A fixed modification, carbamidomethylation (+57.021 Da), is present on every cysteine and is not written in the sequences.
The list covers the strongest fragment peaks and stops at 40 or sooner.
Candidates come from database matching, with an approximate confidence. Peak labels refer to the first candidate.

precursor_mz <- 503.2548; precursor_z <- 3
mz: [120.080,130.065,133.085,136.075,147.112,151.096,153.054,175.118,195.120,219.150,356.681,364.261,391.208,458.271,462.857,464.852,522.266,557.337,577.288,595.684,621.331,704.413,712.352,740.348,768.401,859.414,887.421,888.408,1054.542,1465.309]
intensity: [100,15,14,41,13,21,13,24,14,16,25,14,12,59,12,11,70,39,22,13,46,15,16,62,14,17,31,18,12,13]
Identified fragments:
* 175.118 = y1
* 522.266 = y4
* 621.331 = y5
* 768.401 = y6
* 391.208 = b3
* 577.288 = b4
* 740.348 = b5
* 887.421 = b6
* 458.271 = y4-CH4SO
* 557.337 = y5-CH4SO
* 712.352 = a5
* 120.080 = immonium F
* 136.075 = immonium Y
Sequences that fit:
#1 SRFWYFVSM[+15.9949]LR [99%]
Theoretical neutral mass: 1506.7442 Da
Source protein: Large ribosomal subunit protein eL20 (rpl-18A, O44480)
Observed mass: 1506.743 Da
Residues the ladder does not order: S1-F3, S8-L10

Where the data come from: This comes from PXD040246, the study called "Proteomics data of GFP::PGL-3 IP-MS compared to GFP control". The sample was sourced from Caenorhabditis elegans. Conditions of this sample: material: embryos; treatment: heat stress (26 °C); extract: GFP-Trap immunoprecipitation. The peptides come from proteins digested with trypsin. The instrument was Orbitrap Exploris 480, and the fragmentation method was HCD.